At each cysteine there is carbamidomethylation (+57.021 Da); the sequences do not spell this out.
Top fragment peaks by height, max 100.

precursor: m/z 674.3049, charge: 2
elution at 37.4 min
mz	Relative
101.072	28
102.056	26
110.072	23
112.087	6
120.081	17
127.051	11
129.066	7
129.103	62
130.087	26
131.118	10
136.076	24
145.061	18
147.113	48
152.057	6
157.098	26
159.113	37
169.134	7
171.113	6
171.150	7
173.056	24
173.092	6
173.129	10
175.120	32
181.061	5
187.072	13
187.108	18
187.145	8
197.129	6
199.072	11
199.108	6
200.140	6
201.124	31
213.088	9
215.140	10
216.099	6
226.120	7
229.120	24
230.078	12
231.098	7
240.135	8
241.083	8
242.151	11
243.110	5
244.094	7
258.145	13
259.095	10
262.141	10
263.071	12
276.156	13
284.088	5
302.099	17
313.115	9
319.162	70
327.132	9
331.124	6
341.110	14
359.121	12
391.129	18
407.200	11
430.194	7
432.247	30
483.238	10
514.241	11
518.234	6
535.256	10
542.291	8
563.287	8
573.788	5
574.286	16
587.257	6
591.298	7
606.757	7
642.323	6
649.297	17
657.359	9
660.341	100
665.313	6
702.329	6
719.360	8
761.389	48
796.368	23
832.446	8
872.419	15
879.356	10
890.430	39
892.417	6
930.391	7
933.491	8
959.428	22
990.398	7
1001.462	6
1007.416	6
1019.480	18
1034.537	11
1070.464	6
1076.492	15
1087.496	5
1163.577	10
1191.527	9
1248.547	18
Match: VGN[Deamidated]GEETPMIGDK
Assignment confidence: very likely
Modified residues: deamidation on N3
Monoisotopic mass: 1346.6024 Da
Mass error: -5.3 ppm
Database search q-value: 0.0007
Source protein: Peptidyl-prolyl cis-trans isomerase FKBP5 (FKBP5, Q13451)
Protein positions: 40-52
Taxon: Homo sapiens
Order not fixed by the main ion series: none
Fragment assignments:
147.113	y1 +K
262.141	y2 +D
319.162	y3 +G
432.247	y4 +I
563.287	y5 +M
660.341	y6 +P
761.389	y7 +T
890.430	y8 +E
1019.480	y9 +E
1076.492	y10 +G
1191.527	y11 +N[Deamidated]
1248.547	y12 +G
157.098	b2 +VG
130.087	y1-NH3
872.419	y8-H2O
1001.462	y9-H2O
587.257	y11-H2O²⁺
129.103	a2
230.078	int. GN[Deamidated]G
284.088	int. N[Deamidated]GE-H2O
302.099	int. N[Deamidated]GE
359.121	int. GN[Deamidated]GE
102.056	imm E

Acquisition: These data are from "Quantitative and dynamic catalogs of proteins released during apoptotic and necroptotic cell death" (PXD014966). The sample originates from Homo sapiens. Conditions of this sample: time: 1 h; method: label-free. Protein cleavage by trypsin. Tandem mass spectra were obtained by HCD.